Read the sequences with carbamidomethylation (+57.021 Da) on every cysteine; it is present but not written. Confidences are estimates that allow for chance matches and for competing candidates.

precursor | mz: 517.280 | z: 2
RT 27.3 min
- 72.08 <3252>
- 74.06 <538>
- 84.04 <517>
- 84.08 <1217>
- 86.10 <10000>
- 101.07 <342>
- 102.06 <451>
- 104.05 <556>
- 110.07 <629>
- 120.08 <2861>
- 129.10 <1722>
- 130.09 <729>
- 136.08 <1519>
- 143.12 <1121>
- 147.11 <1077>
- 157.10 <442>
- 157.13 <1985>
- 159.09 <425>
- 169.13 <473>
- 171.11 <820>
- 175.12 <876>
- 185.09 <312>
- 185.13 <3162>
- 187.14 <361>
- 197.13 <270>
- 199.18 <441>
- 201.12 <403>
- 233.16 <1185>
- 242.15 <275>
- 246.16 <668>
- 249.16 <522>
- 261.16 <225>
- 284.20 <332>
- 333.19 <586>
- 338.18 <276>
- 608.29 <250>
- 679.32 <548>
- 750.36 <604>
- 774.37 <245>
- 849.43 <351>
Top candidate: IAVAAGSMWK
Reliability: 0.99
Modified residues: none
Calculated mass: 1032.5426 Da
Matched intensity: 68%
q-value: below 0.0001
Protein: Oligopeptide transport system permease protein B (oppA, B6EH49)
Location: 411-420
Species: Aliivibrio salmonicida
Assignments: 147.11 [y1 +K], 333.19 [y2 +W], 608.29 [y5 +GSM], 679.32 [y6 +A], 750.36 [y7 +A], 849.43 [y8 +V], 185.13 [b2 +IA], 284.20 [b3 +V], 129.10 [y1-18], 130.09 [y1-17], 157.13 [a2], 143.12 [int. AV-28], 171.11 [int. AV], 242.15 [int. AVA], 72.08 [immonium V], 84.08 [immonium K-17], 86.10 [immonium L/I], 104.05 [immonium M], 159.09 [immonium W]

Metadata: This sample is of Aliivibrio salmonicida LFI1238 origin. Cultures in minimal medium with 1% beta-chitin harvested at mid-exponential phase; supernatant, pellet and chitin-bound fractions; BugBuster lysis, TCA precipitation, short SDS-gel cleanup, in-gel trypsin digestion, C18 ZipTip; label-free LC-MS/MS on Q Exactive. Recorded for this sample: strain: LFI1238; medium: minimal medium with 1% beta-chitin as sole carbon source; time: mid-exponential phase. The digesting enzyme was trypsin. Run on Q Exactive, fragmented with HCD.